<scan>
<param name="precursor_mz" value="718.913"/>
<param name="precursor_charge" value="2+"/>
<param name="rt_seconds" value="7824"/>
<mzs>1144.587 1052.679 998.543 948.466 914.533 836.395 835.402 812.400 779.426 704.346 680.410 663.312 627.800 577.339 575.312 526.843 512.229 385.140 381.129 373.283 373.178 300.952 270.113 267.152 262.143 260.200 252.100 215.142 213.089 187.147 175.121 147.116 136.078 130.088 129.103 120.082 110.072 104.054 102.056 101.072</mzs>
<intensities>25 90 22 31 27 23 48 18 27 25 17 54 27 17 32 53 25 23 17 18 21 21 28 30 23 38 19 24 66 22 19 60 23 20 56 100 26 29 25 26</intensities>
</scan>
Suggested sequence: DGPDPENIILILK [highly likely]
Modifications: none; Formula: C65H109N15O21; Bond coverage: 5 of 12; From protein: DnaJ homolog subfamily C member 13 (DNAJC13, O75165); Termini: one end was not made by the enzyme; Order taken from the database: D1-P3, P5-L10
Peaks accounted for: y1 = 147.116, y2 = 260.200, y3 = 373.283, y9 = 1052.679, y9++ = 526.843, b3 = 270.113, b4 = 385.140, y1-H2O = 129.103, y1-NH3 = 130.088, b3-H2O = 252.100, int PENIIL = 680.410, imm. E = 102.056

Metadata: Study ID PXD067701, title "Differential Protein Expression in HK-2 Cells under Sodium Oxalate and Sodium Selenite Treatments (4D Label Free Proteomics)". Sampled organism(s): Homo sapiens. The sample: strain: HK-2; material: cells. Proteins were subjected to digestion with trypsin. The fragmentation method was HCD, and the measurements were made on Q Exactive.